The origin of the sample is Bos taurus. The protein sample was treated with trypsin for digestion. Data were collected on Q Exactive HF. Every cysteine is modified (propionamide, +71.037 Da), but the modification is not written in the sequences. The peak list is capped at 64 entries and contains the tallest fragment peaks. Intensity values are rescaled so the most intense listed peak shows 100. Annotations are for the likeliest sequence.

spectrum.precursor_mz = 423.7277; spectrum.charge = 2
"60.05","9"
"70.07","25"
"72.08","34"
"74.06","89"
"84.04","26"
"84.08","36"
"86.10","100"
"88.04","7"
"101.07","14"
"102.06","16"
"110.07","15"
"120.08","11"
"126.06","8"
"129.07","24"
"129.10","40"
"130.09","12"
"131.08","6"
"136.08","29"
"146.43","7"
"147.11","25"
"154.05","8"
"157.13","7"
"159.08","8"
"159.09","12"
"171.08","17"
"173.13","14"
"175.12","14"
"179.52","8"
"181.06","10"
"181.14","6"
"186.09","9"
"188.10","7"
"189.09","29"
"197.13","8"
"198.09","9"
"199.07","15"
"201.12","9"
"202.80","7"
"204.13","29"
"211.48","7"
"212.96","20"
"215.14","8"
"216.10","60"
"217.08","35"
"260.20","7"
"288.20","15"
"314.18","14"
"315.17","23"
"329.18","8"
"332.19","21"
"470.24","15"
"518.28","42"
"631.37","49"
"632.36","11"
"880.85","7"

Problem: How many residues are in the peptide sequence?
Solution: The peptide is 7 residues long.

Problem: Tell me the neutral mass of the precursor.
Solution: First m/z − 1.00728, then × 2: 845.441 Da.

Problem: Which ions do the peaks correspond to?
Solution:
74.06 a1
84.04 Q-NH3 immonium
84.08 K-NH3 immonium
86.10 L/I immonium
101.07 Q immonium
129.10 y1-H2O
130.09 y1-NH3
147.11 y1
159.09 W immonium
186.09 int QG
188.10 a2
198.09 b2-H2O
199.07 b2-NH3
204.13 y2
216.10 b2
314.18 y3-H2O
315.17 y3-NH3
329.18 b3
332.19 y3
518.28 y4
631.37 y5

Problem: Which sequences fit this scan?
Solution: TNLWQGK
Estimated probability: 0.99

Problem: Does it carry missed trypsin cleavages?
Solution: No, none.